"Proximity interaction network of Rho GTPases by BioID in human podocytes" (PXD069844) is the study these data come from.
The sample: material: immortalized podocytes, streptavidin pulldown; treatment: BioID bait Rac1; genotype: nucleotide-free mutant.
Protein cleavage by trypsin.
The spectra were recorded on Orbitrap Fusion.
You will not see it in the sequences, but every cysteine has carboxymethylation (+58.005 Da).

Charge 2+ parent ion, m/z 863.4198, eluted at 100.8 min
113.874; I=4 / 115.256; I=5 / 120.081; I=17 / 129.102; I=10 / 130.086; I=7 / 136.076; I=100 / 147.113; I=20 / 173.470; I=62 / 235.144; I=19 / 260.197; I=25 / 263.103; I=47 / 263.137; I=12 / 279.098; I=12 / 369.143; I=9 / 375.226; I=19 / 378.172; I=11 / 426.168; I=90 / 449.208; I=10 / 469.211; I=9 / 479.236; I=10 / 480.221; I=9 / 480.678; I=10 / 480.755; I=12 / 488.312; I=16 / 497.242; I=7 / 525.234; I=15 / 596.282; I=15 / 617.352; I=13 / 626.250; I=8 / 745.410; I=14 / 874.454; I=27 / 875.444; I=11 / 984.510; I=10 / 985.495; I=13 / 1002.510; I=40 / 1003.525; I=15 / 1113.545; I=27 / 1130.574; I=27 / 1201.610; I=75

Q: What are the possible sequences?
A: FDYVAQQEQELDIK
Probability correct: 0.99
Competing matches: -

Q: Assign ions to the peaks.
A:
147.113  y1
260.197  y2
375.226  y3
488.312  y4
617.352  y5
745.410  y6
874.454  y7
1002.510  y8
1130.574  y9
1201.610  y10
263.103  b2
426.168  b3
525.234  b4
596.282  b5
129.102  y1-H2O
130.086  y1-NH3
984.510  y8-H2O
985.495  y8-NH3
1113.545  y9-NH3
497.242  a4
279.098  internal-DY
120.081  Imm-F
136.076  Imm-Y